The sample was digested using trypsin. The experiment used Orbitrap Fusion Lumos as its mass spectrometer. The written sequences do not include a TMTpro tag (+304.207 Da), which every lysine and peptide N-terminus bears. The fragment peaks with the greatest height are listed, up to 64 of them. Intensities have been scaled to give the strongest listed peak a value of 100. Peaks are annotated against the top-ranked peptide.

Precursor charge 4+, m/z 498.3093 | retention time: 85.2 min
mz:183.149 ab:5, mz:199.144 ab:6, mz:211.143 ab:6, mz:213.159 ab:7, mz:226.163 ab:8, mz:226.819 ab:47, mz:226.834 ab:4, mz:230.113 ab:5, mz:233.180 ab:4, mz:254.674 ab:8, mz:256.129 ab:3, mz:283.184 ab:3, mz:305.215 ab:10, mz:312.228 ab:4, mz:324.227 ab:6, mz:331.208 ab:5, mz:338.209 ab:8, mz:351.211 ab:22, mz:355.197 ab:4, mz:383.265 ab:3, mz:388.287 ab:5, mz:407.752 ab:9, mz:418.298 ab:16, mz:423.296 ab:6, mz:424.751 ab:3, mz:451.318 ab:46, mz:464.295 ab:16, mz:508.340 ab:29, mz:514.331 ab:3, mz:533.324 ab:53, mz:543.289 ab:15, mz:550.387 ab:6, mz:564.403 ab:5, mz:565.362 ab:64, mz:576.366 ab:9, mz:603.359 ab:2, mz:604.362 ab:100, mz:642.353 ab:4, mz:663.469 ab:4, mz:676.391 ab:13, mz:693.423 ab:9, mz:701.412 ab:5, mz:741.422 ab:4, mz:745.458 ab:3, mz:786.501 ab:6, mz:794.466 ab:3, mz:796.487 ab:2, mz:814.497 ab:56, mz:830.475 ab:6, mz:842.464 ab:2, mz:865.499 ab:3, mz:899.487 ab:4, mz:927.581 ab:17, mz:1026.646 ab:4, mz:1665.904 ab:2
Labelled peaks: 451.318 is y1 +K, 226.163 is y1^2+, 508.340 is y2 +G, 254.674 is y2^2+, 565.362 is y3 +G, 283.184 is y3^2+, 693.423 is y4 +Q, 794.466 is y5 +T, 865.499 is y6 +A, 418.298 is b1 +L, 533.324 is b2 +D, 604.362 is b3 +A, 701.412 is b4 +P, 814.497 is b5 +L, 927.581 is b6 +I, 1026.646 is b7 +V, 676.391 is y4-17, 796.487 is b5-18, 576.366 is a3, 786.501 is a5, 183.149 is internal PL-28, 199.144 is internal VV, 211.143 is internal PL, 213.159 is internal IV, 230.113 is internal TQ, 312.228 is internal IVV, 324.227 is internal PLI, 383.265 is internal IVVA, 423.296 is internal PLIV, 305.215 is cleaved tag
Candidate: LDAPLIVVATQGGK
Confidence: 99%
Elemental formula: C78[13C]14H158N18[15N]4O25
Calculated monoisotopic mass: 1989.2120 Da
Mass error: -1.9 ppm
Bond coverage: 13 of 13
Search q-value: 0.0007
Observed mass: 1989.208 Da